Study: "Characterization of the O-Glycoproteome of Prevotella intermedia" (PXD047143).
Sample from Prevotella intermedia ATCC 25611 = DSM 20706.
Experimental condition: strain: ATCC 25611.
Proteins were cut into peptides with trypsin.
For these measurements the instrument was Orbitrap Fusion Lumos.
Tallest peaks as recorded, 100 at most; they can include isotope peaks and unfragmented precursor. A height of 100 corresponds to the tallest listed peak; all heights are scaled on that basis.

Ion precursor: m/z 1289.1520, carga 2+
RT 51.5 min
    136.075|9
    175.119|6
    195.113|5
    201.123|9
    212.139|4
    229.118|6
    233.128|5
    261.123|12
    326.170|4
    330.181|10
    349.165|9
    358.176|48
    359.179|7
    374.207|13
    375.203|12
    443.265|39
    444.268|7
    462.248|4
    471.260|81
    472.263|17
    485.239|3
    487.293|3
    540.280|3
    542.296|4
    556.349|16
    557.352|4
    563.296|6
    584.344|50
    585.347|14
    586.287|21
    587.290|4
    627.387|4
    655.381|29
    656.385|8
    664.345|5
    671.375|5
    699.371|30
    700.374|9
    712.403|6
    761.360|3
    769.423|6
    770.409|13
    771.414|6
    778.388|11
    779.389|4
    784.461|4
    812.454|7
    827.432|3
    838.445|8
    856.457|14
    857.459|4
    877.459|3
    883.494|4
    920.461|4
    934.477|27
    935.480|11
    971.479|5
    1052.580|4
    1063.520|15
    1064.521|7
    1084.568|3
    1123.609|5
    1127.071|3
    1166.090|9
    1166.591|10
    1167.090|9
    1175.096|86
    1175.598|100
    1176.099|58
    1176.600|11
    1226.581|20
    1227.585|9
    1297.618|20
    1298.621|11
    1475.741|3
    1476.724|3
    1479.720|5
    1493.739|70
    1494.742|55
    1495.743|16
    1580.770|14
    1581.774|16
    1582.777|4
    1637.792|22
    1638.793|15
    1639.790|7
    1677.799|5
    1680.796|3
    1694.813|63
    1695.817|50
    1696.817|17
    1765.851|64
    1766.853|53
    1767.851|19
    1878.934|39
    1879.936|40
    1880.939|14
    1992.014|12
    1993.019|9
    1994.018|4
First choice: DIPPYIIAGGSPVAYEGVNTTIC[Propionamide]R
Match probability: 90%
Other candidates: none close
Modified residues: propionamide on C23 | Precursor mass error: -1.9 ppm | Bond coverage: 20 of 23 | Observed mass: 2576.289 Da
Peak annotations: imm Y (136.075) | y(1) (175.119) | int PP (195.113) | a(2) (201.123) | b(2) (229.118) | int PY-CO (233.128) | int PY (261.123) | b(3) (326.170) | y(2) (349.165) | int PPY (358.176) | int PPY isotope (359.179) | int PYI (374.207) | y(3) (462.248) | int IPPY (471.260) | int IPPY isotope (472.263) | int PYII (487.293) | y(4) (563.296) | int PPYII (584.344) | int PPYII isotope (585.347) | b(5) (586.287) | b(5) isotope (587.290) | int PPYIIA (655.381) | int PPYIIA isotope (656.385) | y(5) (664.345) | a(6) (671.375) | b(6) (699.371) | b(6) isotope (700.374) | y(6)-NH3 (761.360) | y(6) (778.388) | y(6) isotope (779.389) | a(7) (784.461) | b(7) (812.454) | y(7) (877.459) | b(8) (883.494) | y(8) (934.477) | y(8) isotope (935.480) | y(9) (1063.520) | y(9) isotope (1064.521) | b(11) (1084.568) | y(22)-H2O++ (1166.090) | y(22)-H2O++ isotope (1166.591) | y(22)-H2O++ 2nd isotope (1167.090) | y(22)++ (1175.096) | y(22)++ isotope (1175.598) | y(22)++ 2nd isotope (1176.099) | y(22)++ 3rd isotope (1176.600) | y(10) (1226.581) | y(10) isotope (1227.585) | y(11) (1297.618) | y(11) isotope (1298.621) | y(13)-H2O (1475.741) | y(13)-NH3 (1476.724) | y(13) (1493.739) | y(13) isotope (1494.742) | y(13) 2nd isotope (1495.743) | y(14) (1580.770) | y(14) isotope (1581.774) | y(14) 2nd isotope (1582.777) | y(15) (1637.792) | y(15) isotope (1638.793) | y(15) 2nd isotope (1639.790) | y(16)-NH3 (1677.799) | y(16) (1694.813) | y(16) isotope (1695.817) | y(16) 2nd isotope (1696.817) | y(17) (1765.851) | y(17) isotope (1766.853) | y(17) 2nd isotope (1767.851) | y(18) (1878.934) | y(18) isotope (1879.936) | y(18) 2nd isotope (1880.939) | y(19) (1992.014) | y(19) isotope (1993.019) | y(19) 2nd isotope (1994.018)